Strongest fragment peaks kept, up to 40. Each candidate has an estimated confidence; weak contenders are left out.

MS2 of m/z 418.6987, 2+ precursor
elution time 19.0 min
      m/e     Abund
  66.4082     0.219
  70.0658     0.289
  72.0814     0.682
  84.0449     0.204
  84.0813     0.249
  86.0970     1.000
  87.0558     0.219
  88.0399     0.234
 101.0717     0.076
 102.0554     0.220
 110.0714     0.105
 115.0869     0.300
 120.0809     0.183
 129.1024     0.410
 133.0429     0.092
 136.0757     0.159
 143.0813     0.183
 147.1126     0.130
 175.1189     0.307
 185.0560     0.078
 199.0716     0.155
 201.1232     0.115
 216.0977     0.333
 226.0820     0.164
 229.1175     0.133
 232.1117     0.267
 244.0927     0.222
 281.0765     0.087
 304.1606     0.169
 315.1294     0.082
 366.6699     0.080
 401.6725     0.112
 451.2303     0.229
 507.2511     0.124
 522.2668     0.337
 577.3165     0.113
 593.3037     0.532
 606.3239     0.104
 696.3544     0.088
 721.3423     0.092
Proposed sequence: NEAAFER
Reliability: 0.99
Modifications: none
Monoisotopic mass: 835.3824 Da
Matched intensity: 36%
Backbone bonds with an ion: 5 of 6
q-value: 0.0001
Protein: Uncharacterized protein (GL50803_0015499, A8B8S8)
Position in protein: 241-247
Taxon: Giardia intestinalis
Marked peaks: 175.12 = y1; 304.16 = y2; 451.23 = y3; 522.27 = y4; 593.30 = y5; 244.09 = b2; 315.13 = b3; 226.08 = b2-18; 87.06 = a1; 216.10 = a2; 84.04 = imm E-18; 102.06 = imm E; 120.08 = imm F

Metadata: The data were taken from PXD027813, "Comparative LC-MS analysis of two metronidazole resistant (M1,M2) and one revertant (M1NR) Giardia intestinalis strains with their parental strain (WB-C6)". Organism of origin: Giardia lamblia ATCC 50803. Experimental condition: material: trophozoite cells; medium: TYI-S-33; strain: WB-C6; genotype: parental, metronidazole sensitive. The protease here was trypsin. Instrument and fragmentation method: Q Exactive Plus, HCD.